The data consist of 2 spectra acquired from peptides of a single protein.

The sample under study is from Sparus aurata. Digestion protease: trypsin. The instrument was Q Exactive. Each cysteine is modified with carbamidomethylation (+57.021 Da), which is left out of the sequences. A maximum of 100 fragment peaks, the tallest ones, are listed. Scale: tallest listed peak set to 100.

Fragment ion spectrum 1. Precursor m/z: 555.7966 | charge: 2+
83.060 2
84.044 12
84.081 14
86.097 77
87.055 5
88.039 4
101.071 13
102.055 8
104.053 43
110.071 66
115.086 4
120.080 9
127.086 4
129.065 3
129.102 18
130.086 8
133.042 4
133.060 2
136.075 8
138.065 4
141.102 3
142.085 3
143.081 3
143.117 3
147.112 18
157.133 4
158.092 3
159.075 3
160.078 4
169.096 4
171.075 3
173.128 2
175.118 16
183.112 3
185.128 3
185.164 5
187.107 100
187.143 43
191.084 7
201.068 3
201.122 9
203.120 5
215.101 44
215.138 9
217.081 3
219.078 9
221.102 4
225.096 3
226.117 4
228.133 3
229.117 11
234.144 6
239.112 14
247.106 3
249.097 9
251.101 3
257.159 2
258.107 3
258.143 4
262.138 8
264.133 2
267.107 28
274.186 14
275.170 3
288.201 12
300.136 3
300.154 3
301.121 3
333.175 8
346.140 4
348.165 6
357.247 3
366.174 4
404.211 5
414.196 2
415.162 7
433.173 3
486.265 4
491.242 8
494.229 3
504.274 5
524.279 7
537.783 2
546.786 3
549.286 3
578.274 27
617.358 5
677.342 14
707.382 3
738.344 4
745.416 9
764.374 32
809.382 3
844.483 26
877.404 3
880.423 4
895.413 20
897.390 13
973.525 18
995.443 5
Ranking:
1) HEVQLSELR (99%)
Ions assigned: 84.044 -> imm. E-H2O; 86.097 -> imm. L/I; 101.071 -> imm. Q; 102.055 -> imm. E; 110.071 -> imm. H; 158.092 -> y1-NH3; 175.118 -> y1; 239.112 -> a2; 249.097 -> b2-H2O; 267.107 -> b2; 288.201 -> y2; 348.165 -> b3-H2O; 366.174 -> b3; 486.265 -> y4-H2O; 494.229 -> b4; 504.274 -> y4; 546.786 -> precursor-H2O^2; 617.358 -> y5; 745.416 -> y6; 844.483 -> y7; 973.525 -> y8

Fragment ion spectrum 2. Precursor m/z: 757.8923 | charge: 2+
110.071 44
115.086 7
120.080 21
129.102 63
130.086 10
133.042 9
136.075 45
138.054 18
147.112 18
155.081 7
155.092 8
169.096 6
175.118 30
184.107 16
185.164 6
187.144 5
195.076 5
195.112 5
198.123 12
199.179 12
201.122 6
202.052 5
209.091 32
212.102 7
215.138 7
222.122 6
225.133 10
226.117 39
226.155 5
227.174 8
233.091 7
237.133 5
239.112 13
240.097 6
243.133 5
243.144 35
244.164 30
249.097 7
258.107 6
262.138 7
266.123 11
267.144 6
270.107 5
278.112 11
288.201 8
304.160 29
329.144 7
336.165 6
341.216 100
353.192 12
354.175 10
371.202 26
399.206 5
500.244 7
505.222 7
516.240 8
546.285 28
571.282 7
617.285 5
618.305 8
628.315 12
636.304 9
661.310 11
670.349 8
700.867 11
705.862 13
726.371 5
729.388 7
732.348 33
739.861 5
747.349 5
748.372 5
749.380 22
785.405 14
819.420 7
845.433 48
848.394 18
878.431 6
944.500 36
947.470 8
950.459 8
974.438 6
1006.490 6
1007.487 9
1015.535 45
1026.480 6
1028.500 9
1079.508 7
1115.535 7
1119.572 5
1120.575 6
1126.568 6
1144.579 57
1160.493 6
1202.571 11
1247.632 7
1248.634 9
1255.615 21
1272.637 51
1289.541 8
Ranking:
1) NKQEAVIADLEER (99%)
Ions assigned: 175.118 -> y1; 215.138 -> internal LE-CO; 225.133 -> b2-H2O; 226.117 -> b2-NH3; 240.097 -> internal QE-H2O; 243.133 -> internal LE; 243.144 -> b2; 258.107 -> internal QE; 304.160 -> y2; 329.144 -> internal QEA; 353.192 -> b3-H2O; 354.175 -> b3-NH3; 371.202 -> b3; 500.244 -> b4; 546.285 -> y4; 571.282 -> b5; 628.315 -> y11-NH3^2; 661.310 -> y5; 670.349 -> b6; 700.867 -> y12^2; 732.348 -> y6; 749.380 -> precursor-NH3^2; 845.433 -> y7; 944.500 -> y8; 1015.535 -> y9; 1126.568 -> y10-H2O; 1144.579 -> y10; 1255.615 -> y11-NH3; 1272.637 -> y11

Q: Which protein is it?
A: Myosin-10-like (myh14, A0A671X9Y8).